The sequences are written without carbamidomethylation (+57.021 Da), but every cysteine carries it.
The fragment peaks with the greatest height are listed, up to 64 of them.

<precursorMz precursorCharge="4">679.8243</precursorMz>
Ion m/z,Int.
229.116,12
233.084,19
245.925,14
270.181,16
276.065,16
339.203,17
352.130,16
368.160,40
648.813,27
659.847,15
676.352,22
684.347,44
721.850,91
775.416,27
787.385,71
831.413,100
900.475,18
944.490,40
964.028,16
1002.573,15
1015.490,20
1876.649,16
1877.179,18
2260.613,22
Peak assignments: 276.065 DC internal, 352.130 GYM internal, 368.160 FGY internal, 684.347 y6, 721.850 y12(2+), 787.385 b7, 831.413 y7, 900.475 b8, 944.490 y8, 1015.490 b9
Putative peptide: KLSEEEALDCVFGYMIFHDVSAR - 90%
Mods: only the fixed ones
Elemental formula: C120H182N30O38S2
Explained intensity: 64%
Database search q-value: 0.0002
Protein's organism: Nitrososphaera viennensis
Measured neutral mass: 2715.268 Da

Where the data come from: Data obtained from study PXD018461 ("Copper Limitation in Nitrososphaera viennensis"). Taxonomy: Nitrososphaera viennensis EN76. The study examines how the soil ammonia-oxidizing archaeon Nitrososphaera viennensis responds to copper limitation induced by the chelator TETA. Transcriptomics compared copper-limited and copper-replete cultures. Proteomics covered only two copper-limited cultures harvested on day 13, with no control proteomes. Conditions of this sample: strain: EN76; material: cells; treatment: copper limitation (TETA chelator); time: 13 days; extract: TRIzol protein extract. Proteins were cut into peptides with trypsin. Spectra were acquired on Q Exactive Plus. The software merged each recognised isotope cluster into one peak at charge 1.